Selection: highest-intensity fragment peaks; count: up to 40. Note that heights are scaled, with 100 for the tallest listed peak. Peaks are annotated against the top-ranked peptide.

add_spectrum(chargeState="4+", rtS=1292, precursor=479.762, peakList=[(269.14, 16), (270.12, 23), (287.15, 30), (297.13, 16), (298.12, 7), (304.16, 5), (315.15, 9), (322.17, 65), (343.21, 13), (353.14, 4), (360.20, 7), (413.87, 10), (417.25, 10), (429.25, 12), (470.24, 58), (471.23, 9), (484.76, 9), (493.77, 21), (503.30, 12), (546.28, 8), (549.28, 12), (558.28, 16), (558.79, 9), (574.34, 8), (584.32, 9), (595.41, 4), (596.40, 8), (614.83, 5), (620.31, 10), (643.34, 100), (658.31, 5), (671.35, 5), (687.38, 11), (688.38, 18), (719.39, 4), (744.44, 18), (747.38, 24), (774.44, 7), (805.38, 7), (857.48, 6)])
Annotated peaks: y3+ (343.21) | y6+ (687.38) | y8+ (857.48) | y8++ (429.25) | y9++ (493.77) | y11++ (614.83) | b5+ (503.30) | b6+ (574.34) | b7+ (688.38) | b11++ (558.79) | y9-H2O++ (484.76) | y10-H2O++ (549.28) | b7-NH3+ (671.35)
Potential peptides: {"KVGFAANIEEGLESKPAR": "99%"}
Molecular formula: C84H138N24O27; Calculated mass: 1915.0163 Da; Bonds covered: 8 of 17; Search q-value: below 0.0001; Protein: Large ribosomal subunit protein uL5 (rplE, A0AAE6G0D8); Protein's organism: Myxococcus xanthus; Observed mass: 1915.019 Da

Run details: Sample organism: Myxococcus xanthus DK 1622. Protein cleavage by trypsin. Note that the data were acquired on Orbitrap Exploris 480 with HCD fragmentation.